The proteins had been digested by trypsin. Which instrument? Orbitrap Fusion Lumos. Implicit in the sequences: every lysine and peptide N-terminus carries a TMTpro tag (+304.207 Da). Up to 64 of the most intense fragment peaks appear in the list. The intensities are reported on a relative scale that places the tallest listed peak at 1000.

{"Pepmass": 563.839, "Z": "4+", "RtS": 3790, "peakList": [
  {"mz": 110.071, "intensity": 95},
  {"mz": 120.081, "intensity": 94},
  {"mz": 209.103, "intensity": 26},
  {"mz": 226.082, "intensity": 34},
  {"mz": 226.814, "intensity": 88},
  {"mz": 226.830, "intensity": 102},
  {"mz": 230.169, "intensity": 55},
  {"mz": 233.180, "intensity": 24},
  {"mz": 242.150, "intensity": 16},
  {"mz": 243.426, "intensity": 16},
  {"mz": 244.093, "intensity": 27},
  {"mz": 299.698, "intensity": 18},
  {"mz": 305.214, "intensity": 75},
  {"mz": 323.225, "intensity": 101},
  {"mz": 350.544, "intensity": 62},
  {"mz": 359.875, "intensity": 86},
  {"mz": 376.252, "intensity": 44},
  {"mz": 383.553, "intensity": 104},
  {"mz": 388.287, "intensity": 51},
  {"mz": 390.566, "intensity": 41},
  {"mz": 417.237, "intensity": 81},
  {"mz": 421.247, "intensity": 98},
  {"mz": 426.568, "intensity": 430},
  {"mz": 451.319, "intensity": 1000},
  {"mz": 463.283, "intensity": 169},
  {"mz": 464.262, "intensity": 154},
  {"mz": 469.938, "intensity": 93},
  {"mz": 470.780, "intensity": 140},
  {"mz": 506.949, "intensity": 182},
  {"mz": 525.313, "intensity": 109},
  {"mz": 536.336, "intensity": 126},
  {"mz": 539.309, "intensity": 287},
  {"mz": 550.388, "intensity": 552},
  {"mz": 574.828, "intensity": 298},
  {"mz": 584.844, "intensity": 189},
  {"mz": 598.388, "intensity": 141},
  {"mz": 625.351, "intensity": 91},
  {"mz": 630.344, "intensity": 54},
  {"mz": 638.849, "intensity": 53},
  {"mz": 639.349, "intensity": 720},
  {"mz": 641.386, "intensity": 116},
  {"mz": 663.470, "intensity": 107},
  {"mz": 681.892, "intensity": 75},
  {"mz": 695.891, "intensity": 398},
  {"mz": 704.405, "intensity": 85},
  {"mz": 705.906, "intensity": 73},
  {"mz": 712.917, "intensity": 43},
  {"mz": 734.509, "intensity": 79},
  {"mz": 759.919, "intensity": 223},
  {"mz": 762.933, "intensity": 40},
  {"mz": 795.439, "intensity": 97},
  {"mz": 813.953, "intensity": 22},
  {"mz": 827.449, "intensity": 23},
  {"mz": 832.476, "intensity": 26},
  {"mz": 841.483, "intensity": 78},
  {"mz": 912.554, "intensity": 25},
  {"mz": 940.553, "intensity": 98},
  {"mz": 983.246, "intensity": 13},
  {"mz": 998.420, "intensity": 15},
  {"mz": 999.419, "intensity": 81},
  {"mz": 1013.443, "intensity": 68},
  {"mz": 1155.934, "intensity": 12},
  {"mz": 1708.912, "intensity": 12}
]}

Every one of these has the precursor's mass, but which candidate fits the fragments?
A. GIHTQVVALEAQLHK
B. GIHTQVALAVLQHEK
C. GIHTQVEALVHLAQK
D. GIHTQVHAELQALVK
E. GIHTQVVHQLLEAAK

D; GIHTQVHAELQALVK. Matching the b and y ions to the spectrum gives 5 for A, 5 for B, 5 for C, 19 for D and 5 for E.

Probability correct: 0.99
Ions assigned: 451.319 -> y1+, 639.349 -> b9++, 550.388 -> y2+, 426.568 -> b9+++, 695.891 -> b10++, 574.828 -> b8++, 539.309 -> b7++, 759.919 -> b11++, 506.949 -> b11+++, 464.262 -> b10+++, 470.780 -> b6++, 663.470 -> y3+, 383.553 -> b8+++, 940.553 -> b6+, 421.247 -> b5++, 795.439 -> b12++, 110.071 -> imm(H), 359.875 -> b7+++, 734.509 -> y4+, 841.483 -> b5+, 305.214 -> cleaved tag, 630.344 -> b9-H2O++, 209.103 -> internal HA, 912.554 -> a6+, 242.150 -> internal LQ